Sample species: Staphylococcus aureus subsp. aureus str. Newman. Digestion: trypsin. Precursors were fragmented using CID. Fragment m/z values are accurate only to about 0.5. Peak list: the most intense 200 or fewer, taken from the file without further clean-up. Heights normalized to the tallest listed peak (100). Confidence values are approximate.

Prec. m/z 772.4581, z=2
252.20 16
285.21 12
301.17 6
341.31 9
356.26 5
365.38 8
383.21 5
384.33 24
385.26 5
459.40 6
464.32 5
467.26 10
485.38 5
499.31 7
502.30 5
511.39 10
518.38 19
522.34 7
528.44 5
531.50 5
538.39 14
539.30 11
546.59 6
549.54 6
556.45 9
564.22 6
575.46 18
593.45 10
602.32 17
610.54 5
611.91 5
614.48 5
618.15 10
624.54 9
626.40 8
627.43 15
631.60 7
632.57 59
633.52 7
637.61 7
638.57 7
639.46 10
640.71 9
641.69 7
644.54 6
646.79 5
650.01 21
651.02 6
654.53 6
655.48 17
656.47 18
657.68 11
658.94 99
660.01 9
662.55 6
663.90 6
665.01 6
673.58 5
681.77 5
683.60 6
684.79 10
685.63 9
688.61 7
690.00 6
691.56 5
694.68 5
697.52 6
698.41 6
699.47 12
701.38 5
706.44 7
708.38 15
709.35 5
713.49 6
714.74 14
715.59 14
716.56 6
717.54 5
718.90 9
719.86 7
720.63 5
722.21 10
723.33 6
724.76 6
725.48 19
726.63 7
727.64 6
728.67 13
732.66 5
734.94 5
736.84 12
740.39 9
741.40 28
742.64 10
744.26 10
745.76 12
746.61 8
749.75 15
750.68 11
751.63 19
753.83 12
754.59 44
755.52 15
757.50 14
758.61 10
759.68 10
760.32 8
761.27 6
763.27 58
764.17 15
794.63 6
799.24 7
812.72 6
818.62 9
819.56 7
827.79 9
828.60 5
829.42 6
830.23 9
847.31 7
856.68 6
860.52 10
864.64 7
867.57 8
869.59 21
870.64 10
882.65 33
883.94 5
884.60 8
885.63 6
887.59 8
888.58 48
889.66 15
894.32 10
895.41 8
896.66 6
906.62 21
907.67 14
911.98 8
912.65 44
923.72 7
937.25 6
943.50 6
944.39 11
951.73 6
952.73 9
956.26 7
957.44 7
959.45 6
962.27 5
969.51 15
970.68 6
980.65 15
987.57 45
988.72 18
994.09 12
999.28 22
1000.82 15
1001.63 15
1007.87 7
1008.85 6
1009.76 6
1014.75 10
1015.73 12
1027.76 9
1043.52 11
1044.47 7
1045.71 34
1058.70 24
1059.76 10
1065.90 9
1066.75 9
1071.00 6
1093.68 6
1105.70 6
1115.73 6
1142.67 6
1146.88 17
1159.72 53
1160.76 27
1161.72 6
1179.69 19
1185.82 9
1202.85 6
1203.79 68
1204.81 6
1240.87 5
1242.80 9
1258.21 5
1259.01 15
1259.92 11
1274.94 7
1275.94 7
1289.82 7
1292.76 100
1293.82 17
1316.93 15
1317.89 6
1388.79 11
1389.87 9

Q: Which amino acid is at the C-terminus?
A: Lysine, K.

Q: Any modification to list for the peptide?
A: Yes, it bears a heavy SILAC label on K14.

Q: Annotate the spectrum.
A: y2 at 252.20; b3 at 341.31; y3 at 365.38; b5 at 499.31; y5 at 575.46; y6-H2O at 614.48; y6 at 632.57; y6+i at 633.52; y12^2 at 658.94; y13^2 at 715.59; b7-H2O at 757.50; prec-H2O^2 at 763.27; y8 at 882.65; b8 at 912.65; b9 at 969.51; b9+i at 970.68; y9 at 1045.71; y10 at 1146.88; b11 at 1179.69; y11 at 1203.79; y11+i at 1204.81; b12 at 1292.76; b12+i at 1293.82; y12 at 1316.93; y12+i at 1317.89

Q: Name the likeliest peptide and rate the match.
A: NLLGTYLHGPILPK[+8.0142] - near certain, 99%

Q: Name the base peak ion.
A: What appears at m/z 1292.76 is b12, namely the first 12 residues (NLLGTYLHGPIL), charge 1+.

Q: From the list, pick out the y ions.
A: y2, y3, y5, y6, y8, y9, y10, y11, y12 and y13.